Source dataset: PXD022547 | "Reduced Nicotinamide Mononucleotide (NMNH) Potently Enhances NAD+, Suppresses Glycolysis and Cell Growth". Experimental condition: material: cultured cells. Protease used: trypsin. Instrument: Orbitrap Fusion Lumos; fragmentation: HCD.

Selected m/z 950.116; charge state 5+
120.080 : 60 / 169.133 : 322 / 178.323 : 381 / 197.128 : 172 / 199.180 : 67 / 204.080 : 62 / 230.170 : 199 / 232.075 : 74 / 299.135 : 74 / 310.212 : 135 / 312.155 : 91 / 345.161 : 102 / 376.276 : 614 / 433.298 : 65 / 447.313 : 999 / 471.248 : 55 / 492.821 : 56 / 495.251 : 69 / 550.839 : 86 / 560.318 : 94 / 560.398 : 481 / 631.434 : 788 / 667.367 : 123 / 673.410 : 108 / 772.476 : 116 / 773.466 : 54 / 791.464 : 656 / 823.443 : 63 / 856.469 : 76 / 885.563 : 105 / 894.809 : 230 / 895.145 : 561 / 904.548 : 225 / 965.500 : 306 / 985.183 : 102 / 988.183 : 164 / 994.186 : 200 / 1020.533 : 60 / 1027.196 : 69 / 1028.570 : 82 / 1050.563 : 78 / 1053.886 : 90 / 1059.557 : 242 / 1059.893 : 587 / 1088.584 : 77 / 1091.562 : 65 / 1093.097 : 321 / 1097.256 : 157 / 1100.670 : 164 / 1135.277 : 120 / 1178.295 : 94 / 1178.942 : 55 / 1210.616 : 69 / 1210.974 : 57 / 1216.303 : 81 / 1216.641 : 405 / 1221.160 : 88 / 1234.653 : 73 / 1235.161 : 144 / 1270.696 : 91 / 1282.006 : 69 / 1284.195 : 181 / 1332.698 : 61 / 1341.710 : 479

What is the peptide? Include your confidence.
SK[+229.1629]DIVLVAYSALGSHREEPWVDPNSPVLLEDPVLC[+57.0215]ALAK[+229.1629] [almost certain]

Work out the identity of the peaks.
169.13 PV-CO internal; 197.13 PV internal; 204.08 C[+57.0215]A-CO internal; 230.17 whole tag; 232.08 C[+57.0215]A internal; 299.14 PNS internal; 310.21 PVL internal; 312.16 VDP internal; 345.16 LC[+57.0215]A internal; 376.28 y1; 447.31 y2; 471.25 LLED internal; 492.82 b7 2+; 550.84 y8 2+; 560.40 y3; 631.43 y4; 667.37 PVLLED internal; 673.41 b4; 772.48 b5; 791.46 y5; 823.44 b20 3+; 856.47 b21 3+; 885.56 b6; 894.81 b22 3+; 895.15 b22 3+ iso1; 904.55 y6; 994.19 b25 3+; 1028.57 b17 2+; 1059.56 b27 3+; 1059.89 b27 3+ iso1; 1093.10 b18 2+; 1097.26 b28 3+; 1100.67 y8; 1216.30 b31 3+; 1234.65 b20 2+; 1235.16 b20 2+ iso1; 1284.20 b21 2+; 1332.70 b22-H2O 2+; 1341.71 b22 2+

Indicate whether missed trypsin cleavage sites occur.
2 altogether: after K2 and R16.